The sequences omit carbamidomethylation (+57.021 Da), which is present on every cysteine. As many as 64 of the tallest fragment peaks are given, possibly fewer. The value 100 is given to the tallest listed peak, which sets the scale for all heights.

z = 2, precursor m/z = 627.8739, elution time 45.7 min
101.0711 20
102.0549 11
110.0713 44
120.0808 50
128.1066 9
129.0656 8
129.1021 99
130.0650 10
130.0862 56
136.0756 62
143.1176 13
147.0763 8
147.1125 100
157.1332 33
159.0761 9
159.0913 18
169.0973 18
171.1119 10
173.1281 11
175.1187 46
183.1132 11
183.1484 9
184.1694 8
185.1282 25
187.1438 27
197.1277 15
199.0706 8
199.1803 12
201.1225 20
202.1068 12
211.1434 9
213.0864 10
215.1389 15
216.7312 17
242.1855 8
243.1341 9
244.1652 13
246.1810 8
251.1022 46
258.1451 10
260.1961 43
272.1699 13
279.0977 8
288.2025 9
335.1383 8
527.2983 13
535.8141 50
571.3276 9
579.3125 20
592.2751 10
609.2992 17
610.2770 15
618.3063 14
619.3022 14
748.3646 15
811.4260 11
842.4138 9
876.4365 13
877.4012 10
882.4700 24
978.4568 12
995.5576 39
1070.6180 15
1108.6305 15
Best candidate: LAPDRESLLLK
Estimated confidence: high, 99%
Mods: none
Molecular formula: C56H99N15O17
Calculated mass: 1253.7343 Da
Precursor mass error: -0.9 ppm
Share of listed intensity explained: 41%
Backbone bonds with an ion: 5 of 10
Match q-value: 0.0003
Precursor neutral mass: 1253.733 Da
Fragment annotation: 102.05 is immonium E, 129.10 is y1-H2O, 130.09 is y1-NH3, 147.11 is y1, 157.13 is a2, 185.13 is b2, 242.19 is y2-H2O, 260.20 is y2, 527.30 is y9-NH3^2+, 535.81 is y9^2+, 571.33 is y10^2+, 882.47 is b8, 995.56 is b9, 1070.62 is y9, 1108.63 is b10

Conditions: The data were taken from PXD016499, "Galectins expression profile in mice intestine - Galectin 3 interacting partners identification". The sample analysed here came from Mus musculus. Digestion of the proteins employed trypsin. These are HCD spectra.